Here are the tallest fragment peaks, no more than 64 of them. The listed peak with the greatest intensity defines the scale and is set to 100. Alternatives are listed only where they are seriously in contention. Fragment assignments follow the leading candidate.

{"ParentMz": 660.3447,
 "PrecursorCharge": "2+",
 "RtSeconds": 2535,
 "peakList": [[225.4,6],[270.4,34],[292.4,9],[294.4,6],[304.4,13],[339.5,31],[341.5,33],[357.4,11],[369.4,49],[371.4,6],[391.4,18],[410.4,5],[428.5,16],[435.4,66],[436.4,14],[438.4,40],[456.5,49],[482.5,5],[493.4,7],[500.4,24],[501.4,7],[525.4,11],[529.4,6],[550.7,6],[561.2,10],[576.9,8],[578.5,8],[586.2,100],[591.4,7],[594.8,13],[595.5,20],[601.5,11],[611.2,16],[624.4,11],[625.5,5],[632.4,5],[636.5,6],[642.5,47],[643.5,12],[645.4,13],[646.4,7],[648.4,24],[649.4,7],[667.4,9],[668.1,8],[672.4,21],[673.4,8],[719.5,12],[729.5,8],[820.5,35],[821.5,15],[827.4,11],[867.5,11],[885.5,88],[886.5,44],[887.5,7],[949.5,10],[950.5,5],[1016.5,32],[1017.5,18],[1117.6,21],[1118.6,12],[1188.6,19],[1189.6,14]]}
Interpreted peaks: [(304.4, "y3 +TAL"), (435.4, "y4 +M"), (591.4, "y6 +GV"), (648.4, "y7 +G"), (719.5, "y8 +A"), (820.5, "y9 +T"), (949.5, "y10 +E"), (371.4, "b4"), (500.4, "b5 +E"), (601.5, "b6 +T"), (672.4, "b7 +A"), (729.5, "b8 +G"), (885.5, "b10 +GV"), (1016.5, "b11 +M"), (1117.6, "b12 +T"), (1188.6, "b13 +A"), (867.5, "b10-H2O"), (436.4, "y4 13C"), (501.4, "b5 13C"), (649.4, "y7 13C"), (673.4, "b7 13C"), (821.5, "y9 13C"), (886.5, "b10 13C"), (950.5, "y10 13C"), (1017.5, "b11 13C"), (1118.6, "b12 13C"), (1189.6, "b13 13C")]
Best match: SLGLETAGGVMTAL
Estimated probability: 99%
Mods: none
Elemental formula: C56H98N14O20S
Precursor mass error: -4.1 ppm
Intensity explained: 46%
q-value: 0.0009
Neutral mass: 1318.675 Da
Residues the ladder does not order: S1-L4, G9-V10

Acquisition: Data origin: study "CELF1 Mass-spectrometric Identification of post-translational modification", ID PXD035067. The sample originates from Homo sapiens. The sample: strain: MCF-10A; material: cells, GFP-CELF1 immunoprecipitate gel band; genotype: overexpression of GFP-tagged wild-type CELF1; extract: chymotrypsin digest. Enzyme used for proteolysis: chymotrypsin. The spectra come from Orbitrap Fusion Lumos, and fragmentation was by CID. Fragment tolerance: 0.5 m/z.